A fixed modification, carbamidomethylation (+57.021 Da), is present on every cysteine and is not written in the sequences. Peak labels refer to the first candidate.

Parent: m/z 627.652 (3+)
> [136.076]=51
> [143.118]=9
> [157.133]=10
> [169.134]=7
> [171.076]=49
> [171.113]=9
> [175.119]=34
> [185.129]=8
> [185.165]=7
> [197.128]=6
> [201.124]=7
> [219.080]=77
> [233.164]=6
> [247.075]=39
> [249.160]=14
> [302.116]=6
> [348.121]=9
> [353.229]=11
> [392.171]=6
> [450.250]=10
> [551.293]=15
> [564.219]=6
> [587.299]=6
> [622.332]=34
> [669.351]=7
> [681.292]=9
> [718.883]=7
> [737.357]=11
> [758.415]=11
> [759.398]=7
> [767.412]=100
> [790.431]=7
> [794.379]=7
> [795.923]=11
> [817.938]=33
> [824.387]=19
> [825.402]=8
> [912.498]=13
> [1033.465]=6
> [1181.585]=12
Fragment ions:
- internal PV-28, 169.134
- y1, 175.119
- internal PV, 197.128
- internal LS, 201.124
- a2, 219.080
- b2, 247.075
- b3, 348.121
- internal PVR, 353.229
- y3, 450.250
- y4, 551.293
- y5, 622.332
- y11(2+), 669.351
- y12(2+), 718.883
- y6, 737.357
- y13-18(2+), 758.415
- y13(2+), 767.412
- y14(2+), 817.938
- y7, 824.387
- y10, 1181.585
What it could be: {"DMTPVRPFLSDATFQR": "secure, 99%"}
Modified residues: none
Molecular formula: C83H129N23O25S
Theoretical neutral mass: 1879.9251 Da
Backbone bonds with an ion: 11 of 15
Protein's organism: Myxococcus xanthus
Stretches of unproven order: D1-M2, P7-L9, F14-Q15

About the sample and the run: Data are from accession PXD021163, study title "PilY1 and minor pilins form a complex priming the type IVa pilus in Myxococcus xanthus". Source organism: Myxococcus xanthus DK 1622. Sample details: strain: DK1622 derivative. The digest was prepared with trypsin. Data were collected on Q Exactive.